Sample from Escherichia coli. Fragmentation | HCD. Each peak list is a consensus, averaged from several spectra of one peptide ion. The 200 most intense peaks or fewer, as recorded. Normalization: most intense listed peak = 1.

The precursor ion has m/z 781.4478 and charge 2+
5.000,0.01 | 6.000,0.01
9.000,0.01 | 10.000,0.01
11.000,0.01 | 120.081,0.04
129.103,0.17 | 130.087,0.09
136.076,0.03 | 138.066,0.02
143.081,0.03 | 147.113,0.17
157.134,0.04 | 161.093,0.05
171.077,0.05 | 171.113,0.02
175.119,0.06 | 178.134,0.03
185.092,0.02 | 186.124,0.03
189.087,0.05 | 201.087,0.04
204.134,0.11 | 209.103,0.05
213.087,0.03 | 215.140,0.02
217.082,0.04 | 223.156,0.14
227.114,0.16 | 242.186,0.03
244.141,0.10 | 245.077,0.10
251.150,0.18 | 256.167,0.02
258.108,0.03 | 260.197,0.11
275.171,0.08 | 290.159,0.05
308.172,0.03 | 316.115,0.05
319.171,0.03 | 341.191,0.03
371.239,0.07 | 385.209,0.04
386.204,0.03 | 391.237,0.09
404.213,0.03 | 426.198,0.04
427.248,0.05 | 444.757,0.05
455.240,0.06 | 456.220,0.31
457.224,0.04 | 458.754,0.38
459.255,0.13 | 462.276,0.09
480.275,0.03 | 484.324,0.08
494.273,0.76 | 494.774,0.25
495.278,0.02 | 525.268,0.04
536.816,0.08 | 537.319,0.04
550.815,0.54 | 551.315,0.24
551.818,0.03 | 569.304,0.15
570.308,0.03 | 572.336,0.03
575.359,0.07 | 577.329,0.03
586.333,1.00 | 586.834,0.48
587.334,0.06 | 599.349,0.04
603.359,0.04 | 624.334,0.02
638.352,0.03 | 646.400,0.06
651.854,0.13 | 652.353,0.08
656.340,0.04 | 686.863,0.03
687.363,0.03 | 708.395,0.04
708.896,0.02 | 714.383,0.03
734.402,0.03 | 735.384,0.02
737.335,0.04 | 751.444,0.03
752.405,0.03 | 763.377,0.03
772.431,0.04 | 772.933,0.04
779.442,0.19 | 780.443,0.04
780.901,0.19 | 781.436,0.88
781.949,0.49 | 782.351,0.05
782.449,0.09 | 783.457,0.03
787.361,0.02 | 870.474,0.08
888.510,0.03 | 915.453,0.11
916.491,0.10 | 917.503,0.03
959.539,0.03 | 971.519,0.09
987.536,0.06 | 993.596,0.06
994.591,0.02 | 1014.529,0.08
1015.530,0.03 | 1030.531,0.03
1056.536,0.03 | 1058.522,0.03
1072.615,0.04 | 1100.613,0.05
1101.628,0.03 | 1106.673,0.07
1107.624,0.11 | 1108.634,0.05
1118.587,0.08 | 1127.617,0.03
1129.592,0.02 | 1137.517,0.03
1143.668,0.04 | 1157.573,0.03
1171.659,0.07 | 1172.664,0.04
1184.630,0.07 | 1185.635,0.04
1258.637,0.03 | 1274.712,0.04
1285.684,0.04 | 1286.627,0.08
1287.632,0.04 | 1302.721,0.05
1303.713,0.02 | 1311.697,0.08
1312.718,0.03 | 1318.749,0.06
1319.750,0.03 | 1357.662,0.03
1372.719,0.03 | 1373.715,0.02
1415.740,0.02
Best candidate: SRPDIPLHALAMLK
Probability correct: 99%
Mods: none; Molecular formula: C70H120N20O18S; Monoisotopic mass: 1560.8810 Da; Explained intensity: 58%; Source protein: Aconitate hydratase B (acnB, P36683); Residues: 190-203; Protein's organism: Escherichia coli
Assignments:
* 586.33 = b11++
* 494.27 = b9++
* 550.82 = b10++
* 586.83 = b11++ iso1
* 458.75 = b8++
* 456.22 = b4
* 494.77 = b9++ iso1
* 551.32 = b10++ iso1
* 779.44 = b7
* 251.15 = LH internal
* 147.11 = y1
* 129.10 = y1-H2O
* 227.11 = b2-NH3
* 569.30 = b5
* 223.16 = LH-CO internal
* 651.85 = b12++
* 459.26 = b8++ iso1
* 260.20 = y2
* 244.14 = b2
* 462.28 = y4
* 391.24 = y3
* 130.09 = y1-NH3
* 652.35 = b12++ iso1
* 575.36 = y5
* 1106.67 = y10
* 1171.66 = b11
* 587.33 = b11++ iso2
* 993.60 = y9
* 1318.75 = y12
* 646.40 = y6
* 987.54 = b9
* 1100.61 = b10
* 209.10 = HA internal
* 457.22 = b4 iso1
* 772.93 = prec-NH3++
* 1072.62 = a10
* 603.36 = PLHALA internal
* 780.44 = b7 iso1
* 1143.67 = a11
* 708.40 = b13++
* 1172.66 = b11 iso1
* 1285.68 = b12-NH3
* 1319.75 = y12 iso1
* 751.44 = a7
* 242.19 = y2-H2O
* 959.54 = a9
* 570.31 = b5 iso1
* 341.19 = b3
* 577.33 = b11-H2O++
* 551.82 = b10++ iso2
* 213.09 = PD internal
* 1101.63 = b10 iso1
* 708.90 = b13++ iso1
* 256.17 = ALA internal
* 495.28 = b9++ iso2
* 994.59 = y9 iso1
* 185.09 = PD-CO internal